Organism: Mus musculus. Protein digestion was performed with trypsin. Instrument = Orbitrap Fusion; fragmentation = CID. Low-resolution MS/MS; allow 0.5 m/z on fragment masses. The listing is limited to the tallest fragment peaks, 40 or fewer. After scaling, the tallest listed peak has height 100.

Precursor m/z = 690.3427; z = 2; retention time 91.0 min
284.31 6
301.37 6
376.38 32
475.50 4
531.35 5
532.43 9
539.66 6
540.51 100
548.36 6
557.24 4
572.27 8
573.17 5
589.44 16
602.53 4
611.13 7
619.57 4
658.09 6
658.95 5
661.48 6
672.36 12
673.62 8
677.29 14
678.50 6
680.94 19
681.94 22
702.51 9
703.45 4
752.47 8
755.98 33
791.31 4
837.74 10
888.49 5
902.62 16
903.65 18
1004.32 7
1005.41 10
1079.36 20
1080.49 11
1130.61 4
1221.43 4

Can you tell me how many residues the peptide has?
A total of 10 residues.

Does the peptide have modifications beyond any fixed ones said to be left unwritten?
Yes, the peptide carries a TMT 6/10/11-plex tag on K10.

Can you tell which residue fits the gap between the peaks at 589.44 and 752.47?
Gap: 163.03 | Match: tyrosine (Y) | Residue mass: 163.06

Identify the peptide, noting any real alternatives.
WNPDDYGGVK[+229.1629] - 99%

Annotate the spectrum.
b2-NH3 284.31, b2 301.37, y1 376.38, y2 475.50, y8-H2O++ 531.35, y3 532.43, y8++ 540.51, y4-NH3 572.27, y4 589.44, b5-NH3 611.13, y5 752.47, b6 791.31, b8-NH3 888.49, b9 1004.32, y8 1079.36, y8 iso1 1080.49

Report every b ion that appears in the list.
b2, b6 and b9.

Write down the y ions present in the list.
y1, y2, y3, y4, y5 and y8.